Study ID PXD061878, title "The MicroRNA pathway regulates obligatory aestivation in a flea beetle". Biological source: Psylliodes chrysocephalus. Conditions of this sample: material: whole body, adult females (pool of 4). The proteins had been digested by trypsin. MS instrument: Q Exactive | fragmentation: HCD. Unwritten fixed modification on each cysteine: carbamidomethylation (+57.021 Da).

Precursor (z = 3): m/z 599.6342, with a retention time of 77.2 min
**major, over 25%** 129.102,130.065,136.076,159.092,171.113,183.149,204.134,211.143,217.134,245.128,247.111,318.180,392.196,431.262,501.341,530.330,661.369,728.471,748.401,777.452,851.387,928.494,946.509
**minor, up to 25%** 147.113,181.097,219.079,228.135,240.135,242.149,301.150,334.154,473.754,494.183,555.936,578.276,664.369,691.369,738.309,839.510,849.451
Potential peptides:
1. IPFFWCPTSMVINGK: 99%
Mods: only the fixed ones
Error: +1.0 ppm
Intensity explained: 69%
Protein match: Trans-1,2-dihydrobenzene-1,2-diol dehydrogenase (PSYICH_LOCUS4886, A0A9P0CIA7)
Residues the ladder does not order: I1-P2, F3-W5
Interpreted peaks:
| m/z | ion |
|---|---|
| 748.401 | y7 |
| 318.180 | y3 |
| 530.330 | y5 |
| 431.262 | y4 |
| 217.134 | int(PF-CO) |
| 392.196 | int(PFF) |
| 661.369 | y6 |
| 851.387 | b6 |
| 245.128 | int(PF) |
| 928.494 | y9-H2O |
| 129.102 | y1-H2O |
| 211.143 | b2 |
| 159.092 | immonium W |
| 204.134 | y2 |
| 946.509 | y9 |
| 183.149 | a2 |
| 147.113 | y1 |
| 578.276 | int(PFFW) |
| 301.150 | y3-NH3 |
| 738.309 | int(PFFWC) |
| 334.154 | int(FW) |
| 849.451 | y8 |
| 473.754 | y9(2+) |
| 228.135 | int(IN) |
| 494.183 | int(FWC) |
| 219.079 | int(SM) |
| 691.369 | b5 |